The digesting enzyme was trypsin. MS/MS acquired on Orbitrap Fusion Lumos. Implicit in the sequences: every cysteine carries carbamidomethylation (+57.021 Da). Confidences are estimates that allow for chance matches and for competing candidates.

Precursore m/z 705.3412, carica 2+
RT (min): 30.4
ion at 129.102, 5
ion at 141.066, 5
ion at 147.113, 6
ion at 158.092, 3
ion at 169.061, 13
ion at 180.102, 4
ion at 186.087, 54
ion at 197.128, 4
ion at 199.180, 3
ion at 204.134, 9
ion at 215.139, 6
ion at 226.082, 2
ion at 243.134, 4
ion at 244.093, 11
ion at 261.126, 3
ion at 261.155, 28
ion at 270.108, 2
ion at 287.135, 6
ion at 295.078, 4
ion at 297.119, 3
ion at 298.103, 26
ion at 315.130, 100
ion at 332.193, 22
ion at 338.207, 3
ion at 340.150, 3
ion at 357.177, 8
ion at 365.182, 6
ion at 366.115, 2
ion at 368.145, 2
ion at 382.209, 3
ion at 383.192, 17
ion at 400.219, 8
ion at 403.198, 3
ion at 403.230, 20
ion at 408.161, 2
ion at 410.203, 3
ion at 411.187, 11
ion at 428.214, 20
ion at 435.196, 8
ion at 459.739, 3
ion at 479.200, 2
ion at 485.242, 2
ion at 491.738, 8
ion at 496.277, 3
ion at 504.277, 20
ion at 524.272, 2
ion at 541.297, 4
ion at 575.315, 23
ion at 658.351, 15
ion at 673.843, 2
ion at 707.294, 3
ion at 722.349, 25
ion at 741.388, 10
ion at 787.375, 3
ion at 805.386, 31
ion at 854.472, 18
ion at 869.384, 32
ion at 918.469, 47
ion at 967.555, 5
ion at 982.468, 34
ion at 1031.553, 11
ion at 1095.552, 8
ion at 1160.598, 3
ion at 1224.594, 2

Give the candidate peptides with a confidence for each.
ANEILM[Oxidation]M[Oxidation]ATAAGGK (confident)

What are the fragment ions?
129.10 [y1-H2O], 147.11 [y1], 158.09 [a2], 169.06 [b2-NH3], 186.09 [b2], 204.13 [y2], 215.14 [EI-CO internal], 226.08 [NE-H2O internal], 243.13 [EI internal], 244.09 [NE internal], 261.13 [LM[Oxidation] internal], 261.16 [y3], 287.14 [a3], 295.08 [M[Oxidation]M[Oxidation] internal], 297.12 [b3-H2O], 298.10 [b3-NH3], 315.13 [b3], 332.19 [y4], 357.18 [NEI internal], 366.12 [M[Oxidation]M[Oxidation]A internal], 400.22 [a4], 403.20 [y9-CH4SO 2+], 403.23 [y5], 408.16 [LM[Oxidation]M[Oxidation] internal], 410.20 [b4-H2O], 411.19 [b4-NH3], 428.21 [b4], 435.20 [y9 2+], 459.74 [y10-CH4SO 2+], 479.20 [LM[Oxidation]M[Oxidation]A internal], 491.74 [y10 2+], 504.28 [y6], 524.27 [b5-NH3], 541.30 [b5], 575.32 [y7], 658.35 [y8-CH4SO], 722.35 [y8], 805.39 [y9-CH4SO], 869.38 [y9], 918.47 [y10-CH4SO], 982.47 [y10], 1031.55 [y11-CH4SO], 1095.55 [y11], 1160.60 [y12-CH4SO], 1224.59 [y12]

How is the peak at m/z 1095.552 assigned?
Assignment for m/z 1095.552: y11, i.e. the last 11 residues (ILMMATAAGGK), charge 1+.

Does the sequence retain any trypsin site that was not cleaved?
Zero missed sites.

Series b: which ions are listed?
b2, b3, b4 and b5.

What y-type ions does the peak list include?
y1, y2, y3, y4, y5, y6, y7, y8, y9, y10, y11 and y12.